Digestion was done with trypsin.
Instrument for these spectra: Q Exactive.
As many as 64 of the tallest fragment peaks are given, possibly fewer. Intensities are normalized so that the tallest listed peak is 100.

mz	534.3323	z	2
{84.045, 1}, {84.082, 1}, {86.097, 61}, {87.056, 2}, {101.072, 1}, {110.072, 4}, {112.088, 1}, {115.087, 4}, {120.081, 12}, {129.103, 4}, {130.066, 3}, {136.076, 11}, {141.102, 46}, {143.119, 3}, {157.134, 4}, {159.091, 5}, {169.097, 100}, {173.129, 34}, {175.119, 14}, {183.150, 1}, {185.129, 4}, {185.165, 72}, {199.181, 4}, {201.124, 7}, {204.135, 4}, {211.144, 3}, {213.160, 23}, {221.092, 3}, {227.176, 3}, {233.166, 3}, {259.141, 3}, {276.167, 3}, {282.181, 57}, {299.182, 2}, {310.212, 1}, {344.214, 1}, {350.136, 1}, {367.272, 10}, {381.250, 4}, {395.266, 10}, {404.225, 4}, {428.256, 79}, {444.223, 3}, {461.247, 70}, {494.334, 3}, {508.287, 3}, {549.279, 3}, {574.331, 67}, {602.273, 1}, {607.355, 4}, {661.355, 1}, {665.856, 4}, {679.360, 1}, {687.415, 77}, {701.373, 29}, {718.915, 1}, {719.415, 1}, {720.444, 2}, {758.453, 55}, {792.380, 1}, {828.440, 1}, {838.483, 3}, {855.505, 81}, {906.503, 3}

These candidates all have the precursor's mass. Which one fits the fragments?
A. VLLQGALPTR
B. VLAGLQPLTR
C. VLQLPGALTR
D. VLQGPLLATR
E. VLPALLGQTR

E, namely VLPALLGQTR. b and y ions matched in the spectrum: 5 for A, 5 for B, 5 for C, 5 for D and 14 for E.

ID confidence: 99%
Assigned peaks:
* 84.045 = imm Q-NH3
* 86.097 = imm L/I
* 101.072 = imm Q
* 112.088 = imm R-NH3
* 141.102 = int PA-CO
* 157.134 = int AL-CO
* 169.097 = int PA
* 175.119 = y1
* 183.150 = int LP-CO
* 185.129 = int AL
* 185.165 = a2
* 199.181 = int LL-CO
* 211.144 = int LP
* 213.160 = b2
* 227.176 = int LL
* 259.141 = y2-NH3
* 276.167 = y2
* 282.181 = int LPA
* 310.212 = b3
* 344.214 = y6²⁺
* 381.250 = b4
* 395.266 = int LPAL
* 404.225 = y3
* 428.256 = y8²⁺
* 444.223 = y4-NH3
* 461.247 = y4
* 494.334 = b5
* 574.331 = y5
* 687.415 = y6
* 758.453 = y7
* 838.483 = y8-NH3
* 855.505 = y8
Probably mixed in: YGELVYGLR (2+, m/z 535.29): b2 221.092, b3 350.136, y4 508.287, y5 607.355, y6 720.444, y8 906.503